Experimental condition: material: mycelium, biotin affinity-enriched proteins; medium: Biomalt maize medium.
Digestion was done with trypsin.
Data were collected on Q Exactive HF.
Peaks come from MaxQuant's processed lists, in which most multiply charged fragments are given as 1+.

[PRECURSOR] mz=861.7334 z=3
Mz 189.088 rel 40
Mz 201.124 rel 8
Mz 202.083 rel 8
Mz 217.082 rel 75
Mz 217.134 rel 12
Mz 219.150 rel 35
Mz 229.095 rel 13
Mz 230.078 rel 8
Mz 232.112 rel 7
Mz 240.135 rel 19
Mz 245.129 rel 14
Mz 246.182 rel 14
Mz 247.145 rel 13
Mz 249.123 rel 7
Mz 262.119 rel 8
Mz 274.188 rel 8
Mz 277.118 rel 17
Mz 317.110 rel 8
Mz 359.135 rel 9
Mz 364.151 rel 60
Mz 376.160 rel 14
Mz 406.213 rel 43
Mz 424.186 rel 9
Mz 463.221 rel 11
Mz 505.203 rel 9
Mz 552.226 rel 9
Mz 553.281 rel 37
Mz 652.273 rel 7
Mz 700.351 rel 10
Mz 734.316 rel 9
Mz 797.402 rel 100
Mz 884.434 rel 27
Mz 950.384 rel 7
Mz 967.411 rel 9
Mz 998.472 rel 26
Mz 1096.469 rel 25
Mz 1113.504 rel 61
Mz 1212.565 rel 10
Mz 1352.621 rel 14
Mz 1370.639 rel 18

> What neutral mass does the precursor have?
It comes to 2582.178 Da, via (m/z − 1.00728) × 3.

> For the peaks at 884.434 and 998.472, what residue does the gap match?
Delta = 114.038; match: asparagine (N) (residue mass 114.043).

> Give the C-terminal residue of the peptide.
K (lysine).

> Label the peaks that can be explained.
189.088 [a2], 201.124 [internal TV], 202.083 [internal NS], 217.082 [b2], 217.134 [internal PF-CO], 219.150 [internal FV-CO], 229.095 [internal NN], 230.078 [internal DN], 245.129 [internal PF], 246.182 [y2], 247.145 [internal FV], 249.123 [internal EF-CO], 262.119 [internal NF], 277.118 [internal EF], 317.110 [internal DNS], 364.151 [b3], 376.160 [internal NNF], 406.213 [y3], 424.186 [internal FEF], 463.221 [b4], 505.203 [internal NNFE], 552.226 [internal PFFC[Carbamidomethyl]], 553.281 [y4], 700.351 [y5], 797.402 [y6], 884.434 [y7], 950.384 [b8-NH3], 967.411 [b8], 998.472 [y8], 1096.469 [b9-H2O], 1113.504 [y9], 1212.565 [y10], 1352.621 [y12-H2O], 1370.639 [y12]

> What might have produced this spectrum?
SEFVNNFEFVGTVDNSPFFC[Carbamidomethyl]VK
Chance of being right: 0.99

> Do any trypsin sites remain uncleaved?
Missed sites: 0.

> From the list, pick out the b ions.
b2, b3, b4 and b8.

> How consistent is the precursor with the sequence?
Error -0.2 ppm vs. calculated m/z 861.7335.